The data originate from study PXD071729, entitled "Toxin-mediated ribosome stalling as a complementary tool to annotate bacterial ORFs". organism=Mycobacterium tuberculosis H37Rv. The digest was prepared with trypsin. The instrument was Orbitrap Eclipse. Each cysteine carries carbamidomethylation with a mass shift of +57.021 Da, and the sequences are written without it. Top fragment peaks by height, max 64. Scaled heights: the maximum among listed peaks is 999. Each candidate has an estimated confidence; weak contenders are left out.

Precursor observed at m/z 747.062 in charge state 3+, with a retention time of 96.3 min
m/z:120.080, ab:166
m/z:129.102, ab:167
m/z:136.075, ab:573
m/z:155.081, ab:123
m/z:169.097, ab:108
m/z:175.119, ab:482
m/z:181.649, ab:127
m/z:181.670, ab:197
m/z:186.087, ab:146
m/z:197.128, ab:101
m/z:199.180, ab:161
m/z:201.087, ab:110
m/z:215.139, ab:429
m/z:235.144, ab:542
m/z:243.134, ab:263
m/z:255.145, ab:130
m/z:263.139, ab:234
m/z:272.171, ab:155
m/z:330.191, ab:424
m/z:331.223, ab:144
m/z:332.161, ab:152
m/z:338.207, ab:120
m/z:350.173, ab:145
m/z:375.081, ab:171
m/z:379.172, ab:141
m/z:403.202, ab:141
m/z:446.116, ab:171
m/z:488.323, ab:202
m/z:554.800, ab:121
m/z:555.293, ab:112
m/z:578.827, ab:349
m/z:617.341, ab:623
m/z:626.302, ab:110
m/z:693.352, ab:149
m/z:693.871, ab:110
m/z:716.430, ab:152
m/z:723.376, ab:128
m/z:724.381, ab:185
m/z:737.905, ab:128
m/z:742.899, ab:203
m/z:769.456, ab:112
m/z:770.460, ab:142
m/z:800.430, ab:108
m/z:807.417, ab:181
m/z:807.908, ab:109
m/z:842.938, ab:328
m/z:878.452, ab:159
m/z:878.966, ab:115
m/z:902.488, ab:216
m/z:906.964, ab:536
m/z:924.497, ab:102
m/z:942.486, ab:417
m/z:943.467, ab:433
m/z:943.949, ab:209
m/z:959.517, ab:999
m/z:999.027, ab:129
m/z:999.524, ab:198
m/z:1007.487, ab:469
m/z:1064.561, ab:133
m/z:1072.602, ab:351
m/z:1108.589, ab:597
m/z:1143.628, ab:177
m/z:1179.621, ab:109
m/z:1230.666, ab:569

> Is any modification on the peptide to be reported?
Nope.

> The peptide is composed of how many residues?
It contains 22 residues.

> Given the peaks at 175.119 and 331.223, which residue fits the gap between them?
The gap equals 156.104 and corresponds to arginine (R), which has a residue mass of 156.101.

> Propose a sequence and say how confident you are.
EILAGAAEVGGDAQVVEIADRR (high)

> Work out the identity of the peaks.
* 175.119 = y1
* 215.139 = a2
* 243.134 = b2
* 331.223 = y2
* 338.207 = b3-H2O
* 578.827 = y10++
* 693.352 = y13++
* 742.899 = y14++
* 807.417 = y15++
* 842.938 = y16++
* 878.452 = y17++
* 906.964 = y18++
* 942.486 = y19++
* 999.027 = y20++
* 999.524 = y20++ iso1
Likely also present: YVSALGGELDITVR, 2+, precursor 746.90. Ions: b2 263.139, b3 350.173, y4 488.323, y6 716.430, y9 959.517, y10 1072.602, y12 1230.666